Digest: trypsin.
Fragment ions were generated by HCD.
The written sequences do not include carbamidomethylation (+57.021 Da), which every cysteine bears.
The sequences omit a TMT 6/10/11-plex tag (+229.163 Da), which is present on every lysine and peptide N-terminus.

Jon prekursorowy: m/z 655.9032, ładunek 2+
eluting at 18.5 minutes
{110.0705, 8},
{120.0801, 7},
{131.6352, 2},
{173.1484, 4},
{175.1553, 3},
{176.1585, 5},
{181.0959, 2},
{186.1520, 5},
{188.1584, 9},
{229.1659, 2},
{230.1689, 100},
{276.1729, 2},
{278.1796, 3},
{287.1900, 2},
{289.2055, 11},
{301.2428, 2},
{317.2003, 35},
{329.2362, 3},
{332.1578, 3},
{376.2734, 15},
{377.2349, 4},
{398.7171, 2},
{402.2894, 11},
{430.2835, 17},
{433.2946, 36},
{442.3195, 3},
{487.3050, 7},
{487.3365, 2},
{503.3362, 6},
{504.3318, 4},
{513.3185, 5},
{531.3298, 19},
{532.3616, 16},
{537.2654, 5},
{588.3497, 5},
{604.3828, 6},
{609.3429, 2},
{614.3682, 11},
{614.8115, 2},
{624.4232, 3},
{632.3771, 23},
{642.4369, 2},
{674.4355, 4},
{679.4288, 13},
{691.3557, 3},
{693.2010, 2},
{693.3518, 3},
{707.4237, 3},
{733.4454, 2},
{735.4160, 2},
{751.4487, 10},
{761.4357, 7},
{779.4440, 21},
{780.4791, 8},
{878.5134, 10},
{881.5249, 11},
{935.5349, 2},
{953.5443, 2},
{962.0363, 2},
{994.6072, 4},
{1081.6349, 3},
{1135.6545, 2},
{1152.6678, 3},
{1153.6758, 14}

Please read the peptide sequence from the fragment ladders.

At charge 2+, a precursor m/z of 655.9032 gives a neutral mass of 1309.792 Da.

y series, C-terminal residue first, counted from water plus a proton (19.018):
y1 376.2734: +357.2556 = K(+229.16)
y2 433.2946: +57.0212 = G
y3 532.3616: +99.0670 = V
y4 679.4288: +147.0672 = F
y5 780.4791: +101.0503 = T
y6 881.5249: +101.0458 = T
y7 994.6072: +113.0823 = L/I
Step from the final y ion to the whole peptide (MH+): 316.19 = S with the terminal +229.16

Reading the b ions from the N-terminus, with a proton (1.007) as the start:
b1 317.2003: +316.1930 = S with the terminal +229.16
b2 430.2835: +113.0832 = L/I
b3 531.3298: +101.0463 = T
b4 632.3771: +101.0473 = T
b5 779.4440: +147.0669 = F
b6 878.5134: +99.0694 = V
b7 935.5349: +57.0215 = G
Step from the final b ion to the whole peptide (MH+ - H2O): 357.25 = K(+229.16)

SLTTFVGK matches; calculated mass 1309.801 Da. Telling L from I takes more than these masses.

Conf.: 99%
Peak identities:
120.0801 → imm(F)
230.1689 → intact tag
289.2055 → a1
317.2003 → b1
376.2734 → y1
402.2894 → a2
430.2835 → b2
433.2946 → y2
503.3362 → a3
513.3185 → b3-H2O
531.3298 → b3
532.3616 → y3
604.3828 → a4
614.3682 → b4-H2O
632.3771 → b4
679.4288 → y4
751.4487 → a5
761.4357 → b5-H2O
779.4440 → b5
780.4791 → y5
878.5134 → b6
881.5249 → y6
935.5349 → b7
994.6072 → y7